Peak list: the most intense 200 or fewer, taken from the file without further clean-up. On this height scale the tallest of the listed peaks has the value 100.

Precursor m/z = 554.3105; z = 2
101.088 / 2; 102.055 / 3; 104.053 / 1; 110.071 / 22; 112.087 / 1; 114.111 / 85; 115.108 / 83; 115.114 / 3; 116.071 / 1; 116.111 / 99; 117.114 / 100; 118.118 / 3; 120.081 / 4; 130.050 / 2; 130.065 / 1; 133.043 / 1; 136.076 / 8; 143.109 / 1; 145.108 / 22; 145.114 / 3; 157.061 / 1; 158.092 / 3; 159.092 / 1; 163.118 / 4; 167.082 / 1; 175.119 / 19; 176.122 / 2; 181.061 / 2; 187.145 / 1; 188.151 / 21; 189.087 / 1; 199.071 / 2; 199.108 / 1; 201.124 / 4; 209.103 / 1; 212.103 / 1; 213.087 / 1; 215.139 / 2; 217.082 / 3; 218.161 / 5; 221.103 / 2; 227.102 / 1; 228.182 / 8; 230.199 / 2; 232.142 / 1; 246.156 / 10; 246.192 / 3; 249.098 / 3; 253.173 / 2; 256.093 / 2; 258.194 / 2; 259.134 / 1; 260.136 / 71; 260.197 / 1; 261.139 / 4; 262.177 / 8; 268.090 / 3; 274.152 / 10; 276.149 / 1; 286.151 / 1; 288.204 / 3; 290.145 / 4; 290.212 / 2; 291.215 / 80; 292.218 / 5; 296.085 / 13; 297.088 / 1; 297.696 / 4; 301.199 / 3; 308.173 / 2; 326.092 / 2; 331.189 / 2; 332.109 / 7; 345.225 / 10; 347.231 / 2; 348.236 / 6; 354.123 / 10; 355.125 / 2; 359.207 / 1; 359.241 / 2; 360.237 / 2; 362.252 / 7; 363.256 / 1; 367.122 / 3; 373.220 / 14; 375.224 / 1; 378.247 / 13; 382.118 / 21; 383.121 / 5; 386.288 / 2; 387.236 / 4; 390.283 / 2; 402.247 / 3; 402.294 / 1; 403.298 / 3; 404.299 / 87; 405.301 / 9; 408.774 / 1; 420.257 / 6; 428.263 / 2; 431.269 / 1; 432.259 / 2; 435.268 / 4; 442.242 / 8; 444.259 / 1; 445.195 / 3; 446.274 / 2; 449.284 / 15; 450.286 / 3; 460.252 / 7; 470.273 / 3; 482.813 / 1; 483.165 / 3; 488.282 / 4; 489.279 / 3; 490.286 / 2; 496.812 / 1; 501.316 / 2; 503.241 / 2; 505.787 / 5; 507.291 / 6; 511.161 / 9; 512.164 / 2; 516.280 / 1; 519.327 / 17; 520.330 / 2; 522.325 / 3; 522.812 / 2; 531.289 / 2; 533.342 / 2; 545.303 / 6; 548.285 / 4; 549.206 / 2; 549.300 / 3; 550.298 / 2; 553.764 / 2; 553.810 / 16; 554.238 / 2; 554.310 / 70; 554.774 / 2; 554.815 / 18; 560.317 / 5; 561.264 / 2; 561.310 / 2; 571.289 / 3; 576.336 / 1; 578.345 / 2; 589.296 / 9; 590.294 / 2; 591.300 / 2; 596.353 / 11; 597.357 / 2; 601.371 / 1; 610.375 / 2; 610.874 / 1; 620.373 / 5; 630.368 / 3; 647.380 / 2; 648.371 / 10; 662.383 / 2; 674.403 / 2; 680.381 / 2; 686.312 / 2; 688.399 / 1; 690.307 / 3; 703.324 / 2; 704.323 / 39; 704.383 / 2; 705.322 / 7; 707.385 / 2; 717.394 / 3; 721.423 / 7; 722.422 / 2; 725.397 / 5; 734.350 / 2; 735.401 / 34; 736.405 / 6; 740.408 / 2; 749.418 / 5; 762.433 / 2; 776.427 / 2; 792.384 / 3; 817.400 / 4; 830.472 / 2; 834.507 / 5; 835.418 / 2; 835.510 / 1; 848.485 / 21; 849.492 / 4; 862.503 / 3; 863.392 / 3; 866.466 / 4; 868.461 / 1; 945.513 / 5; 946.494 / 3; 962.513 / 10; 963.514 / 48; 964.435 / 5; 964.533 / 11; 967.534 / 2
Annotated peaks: [(291.215, "y1 +K[+144.1021]"), (404.299, "y2 +I"), (519.327, "y3 +D"), (648.371, "y4 +E"), (735.401, "y5 +S"), (848.485, "y6 +I"), (260.136, "b1 +[+144.1021]-D"), (373.220, "b2 +I"), (460.252, "b3 +S"), (589.296, "b4 +E"), (704.323, "b5 +D"), (817.400, "b6 +I"), (386.288, "y2-H2O"), (501.316, "y3-H2O"), (717.394, "y5-H2O"), (830.472, "y6-H2O"), (442.242, "b3-H2O"), (571.289, "b4-H2O"), (686.312, "b5-H2O"), (232.142, "a1"), (345.225, "a2"), (432.259, "a3"), (545.303, "precursor-H2O 2+"), (554.310, "precursor 2+"), (189.087, "int. SE-CO"), (199.071, "int. SE-H2O"), (201.124, "int. IS"), (217.082, "int. SE"), (332.109, "int. SED"), (445.195, "int. ISED"), (102.055, "imm. E"), (145.108, "tag ion"), (114.111, "reporter"), (115.108, "reporter"), (115.114, "reporter"), (116.111, "reporter"), (117.114, "reporter"), (118.118, "reporter isotope"), (261.139, "b1 isotope"), (292.218, "y1 isotope"), (405.301, "y2 isotope"), (520.330, "y3 isotope"), (554.815, "precursor 2+ isotope"), (590.294, "b4 isotope"), (705.322, "b5 isotope"), (736.405, "y5 isotope"), (849.492, "y6 isotope")]
Plausible peptides:
* [+144.1021]-DISEDIK[+144.1021] 85%
* [+144.1021]-DISEDLK[+144.1021] 15%
Explained intensity: 62%

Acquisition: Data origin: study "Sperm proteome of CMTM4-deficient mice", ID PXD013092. Derived from Mus musculus. Sample details: material: sperm; itraq mix: Cmtm4 knockout and wild type. Protein cleavage by trypsin. Spectra from Q Exactive.